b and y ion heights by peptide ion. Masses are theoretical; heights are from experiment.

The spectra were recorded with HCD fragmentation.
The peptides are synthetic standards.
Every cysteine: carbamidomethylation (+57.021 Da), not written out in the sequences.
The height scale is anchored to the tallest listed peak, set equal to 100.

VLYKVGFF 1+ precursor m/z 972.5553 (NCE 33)
m/z 166.086 intensiteit 2 "y1"
m/z 213.160 intensiteit 68 "b2"
m/z 313.155 intensiteit 5 "y2"
m/z 370.176 intensiteit 3 "y3"
m/z 376.223 intensiteit 38 "b3"
m/z 469.245 intensiteit 5 "y4"
m/z 504.318 intensiteit 36 "b4"
m/z 597.340 intensiteit 43 "y5"
m/z 603.386 intensiteit 100 "b5"
m/z 660.408 intensiteit 35 "b6"
m/z 760.403 intensiteit 24 "y6"
m/z 807.476 intensiteit 20 "b7"
m/z 873.487 intensiteit 3 "y7"

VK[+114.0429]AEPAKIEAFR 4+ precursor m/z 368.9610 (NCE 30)
m/z 171.610 intensiteit 2 "b2++"
m/z 175.119 intensiteit 16 "y1"
m/z 207.129 intensiteit 2 "b3++"
m/z 271.650 intensiteit 2 "b4++"
m/z 311.184 intensiteit 19 "y8+++"
m/z 322.187 intensiteit 10 "y2"
m/z 342.214 intensiteit 8 "b2"
m/z 382.227 intensiteit 27 "y6++"
m/z 393.224 intensiteit 34 "y3"
m/z 413.251 intensiteit 14 "b3"
m/z 417.745 intensiteit 19 "y7++"
m/z 466.272 intensiteit 91 "y8++"
m/z 522.267 intensiteit 84 "y4"
m/z 530.793 intensiteit 2 "y9++"
m/z 542.293 intensiteit 3 "b4"
m/z 566.311 intensiteit 12 "y10++"
m/z 635.351 intensiteit 100 "y5"
m/z 763.446 intensiteit 53 "y6"
m/z 834.483 intensiteit 40 "y7"
m/z 931.536 intensiteit 13 "y8"

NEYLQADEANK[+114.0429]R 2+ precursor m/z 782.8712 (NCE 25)
m/z 175.119 intensiteit 9 "y1"
m/z 244.093 intensiteit 47 "b2"
m/z 407.156 intensiteit 100 "b3"
m/z 417.257 intensiteit 7 "y2"
m/z 520.240 intensiteit 29 "b4"
m/z 531.300 intensiteit 13 "y3"
m/z 579.797 intensiteit 6 "y9++"
m/z 602.337 intensiteit 9 "y4"
m/z 648.299 intensiteit 13 "b5"
m/z 661.328 intensiteit 28 "y10++"
m/z 719.336 intensiteit 11 "b6"
m/z 725.850 intensiteit 18 "y11++"
m/z 731.379 intensiteit 21 "y5"
m/z 846.406 intensiteit 52 "y6"
m/z 917.444 intensiteit 92 "y7"
m/z 1045.502 intensiteit 93 "y8"
m/z 1158.586 intensiteit 60 "y9"
m/z 1321.650 intensiteit 23 "y10"

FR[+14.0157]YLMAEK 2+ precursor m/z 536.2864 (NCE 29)
m/z 147.113 intensiteit 48 "y1"
m/z 276.155 intensiteit 17 "y2"
m/z 318.192 intensiteit 2 "b2"
m/z 347.193 intensiteit 14 "y3"
m/z 478.233 intensiteit 5 "y4"
m/z 594.340 intensiteit 14 "b4"
m/z 725.380 intensiteit 36 "b5"
m/z 754.380 intensiteit 8 "y6"
m/z 796.417 intensiteit 66 "b6"
m/z 925.460 intensiteit 100 "b7"